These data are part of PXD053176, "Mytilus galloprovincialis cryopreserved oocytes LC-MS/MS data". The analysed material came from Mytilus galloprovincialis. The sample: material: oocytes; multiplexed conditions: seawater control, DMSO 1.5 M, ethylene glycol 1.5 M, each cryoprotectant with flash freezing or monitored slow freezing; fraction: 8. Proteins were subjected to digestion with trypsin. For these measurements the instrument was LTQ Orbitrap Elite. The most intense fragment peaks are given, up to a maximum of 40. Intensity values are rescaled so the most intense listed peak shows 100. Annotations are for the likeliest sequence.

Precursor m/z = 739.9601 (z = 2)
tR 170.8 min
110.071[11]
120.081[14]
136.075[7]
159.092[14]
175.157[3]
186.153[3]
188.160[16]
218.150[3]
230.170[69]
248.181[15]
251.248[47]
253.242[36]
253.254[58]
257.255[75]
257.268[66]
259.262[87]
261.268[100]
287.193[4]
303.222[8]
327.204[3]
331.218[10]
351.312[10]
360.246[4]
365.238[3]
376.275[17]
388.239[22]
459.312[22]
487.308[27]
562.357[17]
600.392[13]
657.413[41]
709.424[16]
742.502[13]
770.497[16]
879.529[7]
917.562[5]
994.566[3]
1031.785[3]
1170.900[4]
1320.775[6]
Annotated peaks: 120.08 (Imm-F), 159.09 (Imm-W), 230.17 (cleaved tag), 303.22 (a1+), 327.20 (int(GVLG)), 331.22 (b1+), 360.25 (a2+), 376.28 (y1+), 388.24 (b2+), 459.31 (a3+), 487.31 (b3+), 562.36 (y2+), 600.39 (b4+), 657.41 (b5+), 709.42 (y3+), 742.50 (a6+), 770.50 (b6+), 879.53 (y5+), 917.56 (b7+)
Assignment: (+229.16)-TGVLGIFWK(+229.16)
Confidence in the match: very strong, 99%
Mods: a TMT 6/10/11-plex tag on the N-terminus and a TMT 6/10/11-plex tag on K9
Molecular formula: C67[13C]8H117N13[15N]2O15
Calculated monoisotopic mass: 1477.9063 Da
Matched intensity: 38%
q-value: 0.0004
Measured neutral mass: 1477.906 Da
Order not fixed by the main ion series: none